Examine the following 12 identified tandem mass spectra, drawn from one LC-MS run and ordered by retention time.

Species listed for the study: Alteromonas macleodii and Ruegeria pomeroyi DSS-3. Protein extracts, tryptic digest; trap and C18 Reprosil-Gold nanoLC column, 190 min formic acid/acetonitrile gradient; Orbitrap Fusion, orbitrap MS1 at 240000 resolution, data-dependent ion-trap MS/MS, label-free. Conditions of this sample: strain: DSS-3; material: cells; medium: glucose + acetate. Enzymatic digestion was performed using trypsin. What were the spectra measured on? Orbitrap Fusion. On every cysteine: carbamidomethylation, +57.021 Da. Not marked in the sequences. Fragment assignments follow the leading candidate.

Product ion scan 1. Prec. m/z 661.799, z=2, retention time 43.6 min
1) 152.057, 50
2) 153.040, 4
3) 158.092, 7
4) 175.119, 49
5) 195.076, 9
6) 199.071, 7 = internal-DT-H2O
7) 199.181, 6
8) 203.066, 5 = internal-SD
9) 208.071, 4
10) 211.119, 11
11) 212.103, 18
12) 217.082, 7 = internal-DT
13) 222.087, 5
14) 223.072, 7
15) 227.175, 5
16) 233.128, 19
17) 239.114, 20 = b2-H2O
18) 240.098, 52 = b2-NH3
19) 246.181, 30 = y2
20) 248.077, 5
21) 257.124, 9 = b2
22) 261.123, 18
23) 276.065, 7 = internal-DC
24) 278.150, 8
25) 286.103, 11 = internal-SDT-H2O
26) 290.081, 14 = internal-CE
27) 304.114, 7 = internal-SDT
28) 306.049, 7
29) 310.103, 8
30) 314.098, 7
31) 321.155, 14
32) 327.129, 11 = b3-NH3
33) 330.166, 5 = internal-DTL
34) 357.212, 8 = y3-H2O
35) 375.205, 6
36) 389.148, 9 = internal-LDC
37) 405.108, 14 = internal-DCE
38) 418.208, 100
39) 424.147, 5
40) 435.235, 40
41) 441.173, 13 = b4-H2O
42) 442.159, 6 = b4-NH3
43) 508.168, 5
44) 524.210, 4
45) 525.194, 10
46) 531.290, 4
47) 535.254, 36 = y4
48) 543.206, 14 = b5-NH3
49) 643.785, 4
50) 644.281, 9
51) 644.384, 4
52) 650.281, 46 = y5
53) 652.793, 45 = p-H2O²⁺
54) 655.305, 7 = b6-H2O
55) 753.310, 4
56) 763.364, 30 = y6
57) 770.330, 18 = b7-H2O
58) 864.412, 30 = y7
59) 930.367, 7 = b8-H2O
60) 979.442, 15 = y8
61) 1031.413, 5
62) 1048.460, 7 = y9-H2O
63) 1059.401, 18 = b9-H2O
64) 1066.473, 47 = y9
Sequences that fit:
1. QQSDTLDCEVK [0.99]
Theoretical neutral mass: 1321.5820 Da

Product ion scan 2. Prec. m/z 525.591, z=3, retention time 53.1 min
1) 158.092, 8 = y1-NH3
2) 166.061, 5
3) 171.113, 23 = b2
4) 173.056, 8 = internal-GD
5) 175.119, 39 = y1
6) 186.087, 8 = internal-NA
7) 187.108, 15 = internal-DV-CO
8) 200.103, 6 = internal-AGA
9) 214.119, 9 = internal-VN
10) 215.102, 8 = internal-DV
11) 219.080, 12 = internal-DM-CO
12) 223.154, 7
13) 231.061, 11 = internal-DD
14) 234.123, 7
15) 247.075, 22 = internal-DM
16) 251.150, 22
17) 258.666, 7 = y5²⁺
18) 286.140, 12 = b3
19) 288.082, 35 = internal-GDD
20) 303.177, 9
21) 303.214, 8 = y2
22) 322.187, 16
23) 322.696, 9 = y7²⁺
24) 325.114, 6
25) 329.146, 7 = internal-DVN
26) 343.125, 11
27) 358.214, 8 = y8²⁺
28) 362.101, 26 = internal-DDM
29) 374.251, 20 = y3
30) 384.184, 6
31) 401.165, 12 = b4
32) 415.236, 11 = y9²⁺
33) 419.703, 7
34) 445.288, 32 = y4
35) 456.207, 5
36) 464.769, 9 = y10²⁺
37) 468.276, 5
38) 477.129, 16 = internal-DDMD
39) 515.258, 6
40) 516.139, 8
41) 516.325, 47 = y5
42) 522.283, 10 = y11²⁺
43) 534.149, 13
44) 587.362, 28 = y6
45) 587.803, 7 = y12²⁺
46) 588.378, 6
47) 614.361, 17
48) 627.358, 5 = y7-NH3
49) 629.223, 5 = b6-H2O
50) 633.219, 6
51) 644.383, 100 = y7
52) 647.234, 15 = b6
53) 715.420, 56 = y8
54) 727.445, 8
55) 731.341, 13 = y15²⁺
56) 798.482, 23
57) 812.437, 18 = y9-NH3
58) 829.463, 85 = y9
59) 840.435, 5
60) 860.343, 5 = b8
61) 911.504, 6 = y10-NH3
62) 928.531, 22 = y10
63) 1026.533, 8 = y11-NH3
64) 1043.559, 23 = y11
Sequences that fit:
1. LGDDMDVNAGAAAAKR [0.99]
Theoretical neutral mass: 1573.7519 Da

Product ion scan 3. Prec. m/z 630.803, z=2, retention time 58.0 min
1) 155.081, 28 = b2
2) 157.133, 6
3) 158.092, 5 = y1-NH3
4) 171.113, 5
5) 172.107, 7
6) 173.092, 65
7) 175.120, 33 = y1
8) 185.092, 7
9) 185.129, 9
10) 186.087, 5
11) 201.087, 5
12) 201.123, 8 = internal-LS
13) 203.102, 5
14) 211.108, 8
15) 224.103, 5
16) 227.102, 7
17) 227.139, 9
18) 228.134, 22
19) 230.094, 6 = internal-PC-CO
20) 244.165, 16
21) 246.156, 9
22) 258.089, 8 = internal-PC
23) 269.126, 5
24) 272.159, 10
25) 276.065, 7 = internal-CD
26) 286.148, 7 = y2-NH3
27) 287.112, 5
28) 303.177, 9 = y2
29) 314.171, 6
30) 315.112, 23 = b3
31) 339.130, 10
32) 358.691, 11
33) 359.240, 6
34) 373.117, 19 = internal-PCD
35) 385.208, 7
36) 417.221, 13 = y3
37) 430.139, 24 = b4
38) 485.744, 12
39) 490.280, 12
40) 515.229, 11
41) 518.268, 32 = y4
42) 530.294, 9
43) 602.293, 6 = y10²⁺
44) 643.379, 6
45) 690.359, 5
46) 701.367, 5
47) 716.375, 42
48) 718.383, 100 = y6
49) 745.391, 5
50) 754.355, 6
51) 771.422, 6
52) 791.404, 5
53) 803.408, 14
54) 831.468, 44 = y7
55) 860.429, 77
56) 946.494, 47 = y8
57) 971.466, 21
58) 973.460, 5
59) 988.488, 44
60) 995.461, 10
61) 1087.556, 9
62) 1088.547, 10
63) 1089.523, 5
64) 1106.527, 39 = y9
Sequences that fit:
1. GPCDLSLTNQR [0.99]
Theoretical neutral mass: 1259.5928 Da
Likely co-fragmented peptide: TAVQGSPEMLAR/2 at m/z 630.32, with 173.092 b2 | 246.156 y2 | 272.159 b3 | 359.240 y3 | 490.280 y4 | 716.375 y6 | 803.408 y7 | 860.429 y8 | 988.488 y9 | 1087.556 y10

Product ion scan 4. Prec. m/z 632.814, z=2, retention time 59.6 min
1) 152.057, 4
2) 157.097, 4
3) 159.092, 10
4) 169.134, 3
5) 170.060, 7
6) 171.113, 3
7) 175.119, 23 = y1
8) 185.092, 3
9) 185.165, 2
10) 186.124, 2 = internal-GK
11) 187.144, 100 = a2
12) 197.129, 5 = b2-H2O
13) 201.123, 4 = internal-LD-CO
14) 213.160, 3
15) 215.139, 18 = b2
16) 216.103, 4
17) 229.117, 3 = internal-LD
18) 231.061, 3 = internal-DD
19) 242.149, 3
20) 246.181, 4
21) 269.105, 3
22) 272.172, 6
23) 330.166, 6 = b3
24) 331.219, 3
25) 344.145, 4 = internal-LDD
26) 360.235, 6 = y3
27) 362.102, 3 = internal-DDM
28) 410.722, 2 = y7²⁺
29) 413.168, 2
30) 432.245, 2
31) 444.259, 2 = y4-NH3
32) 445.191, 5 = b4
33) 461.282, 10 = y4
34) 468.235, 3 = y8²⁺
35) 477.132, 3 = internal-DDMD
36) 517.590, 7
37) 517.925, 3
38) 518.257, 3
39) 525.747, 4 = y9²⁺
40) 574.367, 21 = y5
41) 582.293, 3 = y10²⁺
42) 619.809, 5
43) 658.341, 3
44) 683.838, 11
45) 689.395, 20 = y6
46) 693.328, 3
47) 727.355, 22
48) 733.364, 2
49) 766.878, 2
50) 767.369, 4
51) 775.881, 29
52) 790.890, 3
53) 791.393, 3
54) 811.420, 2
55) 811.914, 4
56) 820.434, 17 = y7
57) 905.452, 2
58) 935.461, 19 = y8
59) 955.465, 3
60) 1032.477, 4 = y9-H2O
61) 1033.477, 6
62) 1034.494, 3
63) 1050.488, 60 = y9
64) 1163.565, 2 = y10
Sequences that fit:
1. TLDDMDLTGKR [0.99]
Theoretical neutral mass: 1263.6129 Da

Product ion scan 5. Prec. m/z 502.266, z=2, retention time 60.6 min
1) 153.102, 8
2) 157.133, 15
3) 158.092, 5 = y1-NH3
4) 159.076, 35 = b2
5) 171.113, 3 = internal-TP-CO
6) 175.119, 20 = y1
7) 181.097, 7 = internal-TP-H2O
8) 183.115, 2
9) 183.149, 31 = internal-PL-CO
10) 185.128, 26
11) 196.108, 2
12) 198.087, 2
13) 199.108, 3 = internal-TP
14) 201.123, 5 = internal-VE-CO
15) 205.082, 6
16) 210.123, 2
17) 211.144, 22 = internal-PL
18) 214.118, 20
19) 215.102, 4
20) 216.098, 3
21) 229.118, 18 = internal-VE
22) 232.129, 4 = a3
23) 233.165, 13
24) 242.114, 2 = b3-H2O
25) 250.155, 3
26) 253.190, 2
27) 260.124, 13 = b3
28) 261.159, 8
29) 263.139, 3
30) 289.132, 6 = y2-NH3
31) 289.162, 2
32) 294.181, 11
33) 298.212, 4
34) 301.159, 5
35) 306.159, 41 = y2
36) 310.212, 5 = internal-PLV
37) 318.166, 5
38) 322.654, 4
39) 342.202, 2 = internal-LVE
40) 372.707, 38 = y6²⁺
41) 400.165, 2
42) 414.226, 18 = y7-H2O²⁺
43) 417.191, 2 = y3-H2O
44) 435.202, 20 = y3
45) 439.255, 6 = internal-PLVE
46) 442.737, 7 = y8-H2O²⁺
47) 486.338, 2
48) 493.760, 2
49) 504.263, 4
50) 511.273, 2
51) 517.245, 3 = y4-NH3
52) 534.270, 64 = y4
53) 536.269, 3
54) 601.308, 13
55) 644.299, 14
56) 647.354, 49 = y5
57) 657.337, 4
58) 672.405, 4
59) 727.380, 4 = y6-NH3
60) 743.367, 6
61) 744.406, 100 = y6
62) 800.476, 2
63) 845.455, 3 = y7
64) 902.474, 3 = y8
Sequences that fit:
1. TGTPLVEMR [0.99]
Theoretical neutral mass: 1002.5168 Da

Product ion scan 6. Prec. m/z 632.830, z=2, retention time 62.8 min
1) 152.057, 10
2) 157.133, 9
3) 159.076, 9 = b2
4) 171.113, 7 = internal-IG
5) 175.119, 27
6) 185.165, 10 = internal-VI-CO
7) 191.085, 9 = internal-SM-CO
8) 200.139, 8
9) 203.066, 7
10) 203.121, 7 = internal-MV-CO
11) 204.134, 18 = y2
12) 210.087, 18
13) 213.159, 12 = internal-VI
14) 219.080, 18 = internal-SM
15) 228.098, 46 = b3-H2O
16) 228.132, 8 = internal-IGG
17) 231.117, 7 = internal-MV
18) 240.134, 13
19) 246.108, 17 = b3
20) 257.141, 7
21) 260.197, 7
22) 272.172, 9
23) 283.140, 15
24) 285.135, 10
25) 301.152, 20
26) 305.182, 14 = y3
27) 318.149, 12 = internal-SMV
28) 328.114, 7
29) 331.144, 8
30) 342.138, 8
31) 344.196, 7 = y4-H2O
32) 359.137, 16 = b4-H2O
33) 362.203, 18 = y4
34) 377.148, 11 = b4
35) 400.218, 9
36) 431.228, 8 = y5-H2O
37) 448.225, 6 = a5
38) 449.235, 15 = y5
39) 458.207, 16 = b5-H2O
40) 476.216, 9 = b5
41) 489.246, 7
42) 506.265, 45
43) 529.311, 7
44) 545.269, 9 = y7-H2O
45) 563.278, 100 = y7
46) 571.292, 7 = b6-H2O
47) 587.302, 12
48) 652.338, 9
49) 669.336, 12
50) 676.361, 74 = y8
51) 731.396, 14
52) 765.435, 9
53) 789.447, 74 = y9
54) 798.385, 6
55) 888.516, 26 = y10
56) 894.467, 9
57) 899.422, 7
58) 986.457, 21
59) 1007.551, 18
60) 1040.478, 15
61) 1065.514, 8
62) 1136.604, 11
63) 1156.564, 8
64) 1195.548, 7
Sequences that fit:
1. GTSMVIIGGSGTGK [0.99]
Theoretical neutral mass: 1263.6493 Da

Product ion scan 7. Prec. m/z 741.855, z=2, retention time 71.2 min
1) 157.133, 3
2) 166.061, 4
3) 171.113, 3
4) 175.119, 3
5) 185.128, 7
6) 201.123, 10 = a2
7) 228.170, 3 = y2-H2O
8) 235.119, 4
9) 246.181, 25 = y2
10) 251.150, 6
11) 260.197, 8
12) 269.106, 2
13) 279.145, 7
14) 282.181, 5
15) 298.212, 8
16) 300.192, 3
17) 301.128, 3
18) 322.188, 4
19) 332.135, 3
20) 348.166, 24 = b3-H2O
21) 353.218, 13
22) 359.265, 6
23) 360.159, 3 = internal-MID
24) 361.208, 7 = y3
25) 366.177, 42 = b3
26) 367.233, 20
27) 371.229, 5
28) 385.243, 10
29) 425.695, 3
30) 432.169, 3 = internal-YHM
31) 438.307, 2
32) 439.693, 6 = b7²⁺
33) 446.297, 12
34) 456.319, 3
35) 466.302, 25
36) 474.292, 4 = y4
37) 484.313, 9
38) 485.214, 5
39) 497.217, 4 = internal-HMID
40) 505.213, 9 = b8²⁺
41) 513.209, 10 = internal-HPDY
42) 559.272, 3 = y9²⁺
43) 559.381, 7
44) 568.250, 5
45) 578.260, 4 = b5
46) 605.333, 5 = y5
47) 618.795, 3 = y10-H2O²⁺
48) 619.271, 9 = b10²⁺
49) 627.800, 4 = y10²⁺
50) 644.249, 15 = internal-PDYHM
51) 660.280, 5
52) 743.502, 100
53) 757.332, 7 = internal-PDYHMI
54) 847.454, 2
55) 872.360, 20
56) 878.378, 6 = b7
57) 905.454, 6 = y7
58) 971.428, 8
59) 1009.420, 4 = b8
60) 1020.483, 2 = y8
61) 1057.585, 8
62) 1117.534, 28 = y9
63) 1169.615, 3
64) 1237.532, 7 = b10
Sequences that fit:
1. DIHPDYHMIDVK [0.99]
Theoretical neutral mass: 1481.6973 Da

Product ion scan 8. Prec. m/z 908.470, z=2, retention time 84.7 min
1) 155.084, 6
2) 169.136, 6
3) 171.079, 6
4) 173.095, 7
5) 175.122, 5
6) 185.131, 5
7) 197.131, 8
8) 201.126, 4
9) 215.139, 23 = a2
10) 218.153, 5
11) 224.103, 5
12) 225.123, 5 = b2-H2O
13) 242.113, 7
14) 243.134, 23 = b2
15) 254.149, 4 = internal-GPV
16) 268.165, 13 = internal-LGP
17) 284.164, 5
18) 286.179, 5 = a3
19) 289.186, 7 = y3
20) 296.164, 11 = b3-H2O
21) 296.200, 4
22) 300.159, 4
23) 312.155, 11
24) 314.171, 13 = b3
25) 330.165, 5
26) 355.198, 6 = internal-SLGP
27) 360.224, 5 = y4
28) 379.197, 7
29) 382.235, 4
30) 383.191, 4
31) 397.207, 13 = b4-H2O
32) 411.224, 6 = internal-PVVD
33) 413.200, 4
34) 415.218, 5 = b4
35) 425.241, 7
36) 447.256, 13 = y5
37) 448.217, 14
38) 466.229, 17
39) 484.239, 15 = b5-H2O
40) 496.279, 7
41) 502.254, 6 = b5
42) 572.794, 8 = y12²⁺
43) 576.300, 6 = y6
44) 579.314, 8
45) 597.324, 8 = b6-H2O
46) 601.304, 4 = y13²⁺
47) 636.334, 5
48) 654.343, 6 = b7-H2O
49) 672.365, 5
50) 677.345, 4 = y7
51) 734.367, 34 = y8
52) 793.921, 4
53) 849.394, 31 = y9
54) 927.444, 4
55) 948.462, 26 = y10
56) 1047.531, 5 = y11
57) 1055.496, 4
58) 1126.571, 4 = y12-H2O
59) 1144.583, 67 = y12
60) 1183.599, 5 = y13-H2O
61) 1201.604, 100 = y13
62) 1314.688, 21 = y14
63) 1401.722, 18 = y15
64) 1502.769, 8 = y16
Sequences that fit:
1. ELATSLGPVVDGTESAAAK [0.99]
Theoretical neutral mass: 1814.9262 Da

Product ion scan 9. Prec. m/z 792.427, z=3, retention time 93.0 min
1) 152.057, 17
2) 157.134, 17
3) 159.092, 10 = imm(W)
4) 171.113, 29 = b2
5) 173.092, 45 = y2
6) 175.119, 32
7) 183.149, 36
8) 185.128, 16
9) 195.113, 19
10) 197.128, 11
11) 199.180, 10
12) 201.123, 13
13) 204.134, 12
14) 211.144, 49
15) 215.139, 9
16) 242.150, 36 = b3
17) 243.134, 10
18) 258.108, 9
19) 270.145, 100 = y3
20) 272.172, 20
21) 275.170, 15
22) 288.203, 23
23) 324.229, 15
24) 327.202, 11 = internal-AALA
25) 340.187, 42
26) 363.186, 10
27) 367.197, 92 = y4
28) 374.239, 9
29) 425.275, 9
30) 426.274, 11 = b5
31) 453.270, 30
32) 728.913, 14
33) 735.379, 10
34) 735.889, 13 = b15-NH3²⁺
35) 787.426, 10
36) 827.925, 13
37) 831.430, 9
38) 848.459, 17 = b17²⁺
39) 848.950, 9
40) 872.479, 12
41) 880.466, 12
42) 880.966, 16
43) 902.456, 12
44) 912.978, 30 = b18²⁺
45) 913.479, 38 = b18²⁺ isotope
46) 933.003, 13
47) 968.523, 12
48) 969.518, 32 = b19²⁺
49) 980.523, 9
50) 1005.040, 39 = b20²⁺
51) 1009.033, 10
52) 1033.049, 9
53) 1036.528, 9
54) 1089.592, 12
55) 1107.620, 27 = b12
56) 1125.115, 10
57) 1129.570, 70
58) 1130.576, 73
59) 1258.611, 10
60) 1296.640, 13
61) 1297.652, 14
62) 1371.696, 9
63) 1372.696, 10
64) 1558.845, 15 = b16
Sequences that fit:
1. VAALAVSRPGANPPWAHELAPPPG [0.90]
Theoretical neutral mass: 2374.2546 Da

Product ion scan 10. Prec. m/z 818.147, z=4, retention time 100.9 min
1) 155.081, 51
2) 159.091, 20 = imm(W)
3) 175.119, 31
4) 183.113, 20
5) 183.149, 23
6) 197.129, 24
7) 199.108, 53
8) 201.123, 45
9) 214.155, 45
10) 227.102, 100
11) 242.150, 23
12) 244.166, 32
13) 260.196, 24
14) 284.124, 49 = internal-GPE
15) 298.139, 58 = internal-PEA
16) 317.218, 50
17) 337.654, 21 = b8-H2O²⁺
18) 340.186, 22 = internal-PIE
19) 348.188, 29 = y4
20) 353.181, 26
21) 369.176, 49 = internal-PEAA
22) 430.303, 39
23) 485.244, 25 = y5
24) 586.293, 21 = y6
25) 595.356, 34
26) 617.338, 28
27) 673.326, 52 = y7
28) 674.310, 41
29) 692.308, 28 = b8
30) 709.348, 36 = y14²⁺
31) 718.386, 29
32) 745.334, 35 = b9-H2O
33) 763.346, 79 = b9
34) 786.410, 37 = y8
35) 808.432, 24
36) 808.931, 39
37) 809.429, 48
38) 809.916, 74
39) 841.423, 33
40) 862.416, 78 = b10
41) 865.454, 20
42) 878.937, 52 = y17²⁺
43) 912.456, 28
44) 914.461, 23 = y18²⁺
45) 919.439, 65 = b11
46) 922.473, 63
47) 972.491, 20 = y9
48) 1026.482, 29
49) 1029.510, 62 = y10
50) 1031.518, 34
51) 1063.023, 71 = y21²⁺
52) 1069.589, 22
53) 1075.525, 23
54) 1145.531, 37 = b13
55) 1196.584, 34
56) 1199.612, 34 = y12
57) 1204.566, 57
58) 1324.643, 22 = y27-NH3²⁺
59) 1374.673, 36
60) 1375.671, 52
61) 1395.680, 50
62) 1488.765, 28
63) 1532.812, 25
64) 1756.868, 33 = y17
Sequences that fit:
1. AHGNGPASAVGPEPEAAPIEAM(ox)GLGWLSTHGSGK [0.90]
Theoretical neutral mass: 3268.5571 Da
Likely co-fragmented peptide: RPIIDMDAYELGLK/2 at m/z 817.43, with 260.196 y2 | 317.218 y3 | 430.303 y4 | 595.356 b5 | 841.423 b7 | 912.456 b8 | 1075.525 b9 | 1204.566 b10 | 1374.673 b12

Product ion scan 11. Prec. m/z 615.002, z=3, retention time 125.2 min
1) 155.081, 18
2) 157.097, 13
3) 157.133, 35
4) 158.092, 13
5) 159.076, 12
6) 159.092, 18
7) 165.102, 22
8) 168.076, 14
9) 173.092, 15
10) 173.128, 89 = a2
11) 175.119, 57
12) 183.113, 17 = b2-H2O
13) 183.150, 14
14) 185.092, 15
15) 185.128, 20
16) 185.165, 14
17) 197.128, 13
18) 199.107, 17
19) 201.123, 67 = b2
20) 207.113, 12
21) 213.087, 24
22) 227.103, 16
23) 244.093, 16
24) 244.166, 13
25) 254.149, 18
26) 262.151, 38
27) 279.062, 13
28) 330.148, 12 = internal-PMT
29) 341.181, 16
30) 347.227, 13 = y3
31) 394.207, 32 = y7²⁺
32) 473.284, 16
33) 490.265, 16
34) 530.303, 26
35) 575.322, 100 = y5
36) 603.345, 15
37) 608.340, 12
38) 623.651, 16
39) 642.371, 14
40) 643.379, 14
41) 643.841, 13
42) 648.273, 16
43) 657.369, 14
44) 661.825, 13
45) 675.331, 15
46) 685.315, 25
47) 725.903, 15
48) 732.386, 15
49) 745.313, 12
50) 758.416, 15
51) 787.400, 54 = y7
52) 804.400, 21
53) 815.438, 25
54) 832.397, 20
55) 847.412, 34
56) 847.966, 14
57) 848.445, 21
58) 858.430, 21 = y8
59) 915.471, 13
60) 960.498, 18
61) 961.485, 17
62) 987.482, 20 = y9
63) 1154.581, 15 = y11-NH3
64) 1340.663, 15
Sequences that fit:
1. SLLSAVTALEAPDPMTVK [0.90]
Theoretical neutral mass: 1841.9809 Da
Likely co-fragmented peptide: ALDRDNFMSPEEAKEWGHIDEIVESR/5 at m/z 615.49, with 175.119 y1 | 185.128 b2 | 262.151 y2 | 490.265 y4 | 603.345 y5 | 732.386 y6 | 832.397 b7 | 847.412 y7 | 960.498 y8 | 1340.663 y11

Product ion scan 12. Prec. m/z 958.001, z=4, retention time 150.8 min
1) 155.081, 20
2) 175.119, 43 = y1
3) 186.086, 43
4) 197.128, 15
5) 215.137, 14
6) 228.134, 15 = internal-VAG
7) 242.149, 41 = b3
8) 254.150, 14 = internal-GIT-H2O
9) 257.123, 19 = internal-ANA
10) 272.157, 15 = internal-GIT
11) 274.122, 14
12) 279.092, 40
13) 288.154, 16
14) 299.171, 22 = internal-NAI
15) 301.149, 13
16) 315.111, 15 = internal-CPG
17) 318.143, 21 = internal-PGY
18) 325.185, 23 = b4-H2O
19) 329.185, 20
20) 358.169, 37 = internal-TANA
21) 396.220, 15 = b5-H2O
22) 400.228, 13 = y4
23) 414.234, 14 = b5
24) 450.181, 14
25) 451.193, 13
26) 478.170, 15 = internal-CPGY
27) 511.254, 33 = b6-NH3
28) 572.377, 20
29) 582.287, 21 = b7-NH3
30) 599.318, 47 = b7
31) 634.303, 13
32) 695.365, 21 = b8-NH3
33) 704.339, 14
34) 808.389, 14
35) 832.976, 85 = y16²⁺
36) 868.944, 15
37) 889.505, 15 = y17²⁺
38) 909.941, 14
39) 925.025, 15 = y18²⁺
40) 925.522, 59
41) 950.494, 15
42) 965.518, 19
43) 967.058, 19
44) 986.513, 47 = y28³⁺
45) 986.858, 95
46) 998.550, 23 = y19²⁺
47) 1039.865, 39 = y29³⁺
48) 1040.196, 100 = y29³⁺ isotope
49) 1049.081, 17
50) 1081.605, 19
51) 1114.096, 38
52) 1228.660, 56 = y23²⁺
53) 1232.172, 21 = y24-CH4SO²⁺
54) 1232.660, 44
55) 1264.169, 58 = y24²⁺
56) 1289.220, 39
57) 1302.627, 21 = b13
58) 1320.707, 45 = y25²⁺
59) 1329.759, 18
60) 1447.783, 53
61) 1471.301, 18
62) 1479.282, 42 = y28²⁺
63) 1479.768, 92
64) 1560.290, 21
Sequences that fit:
1. AGITANAICPGYIATEMVM(ox)AIPEKVRDSIVAGIPAGR [0.85]
2. other [0.15]
Theoretical neutral mass: 3827.9736 Da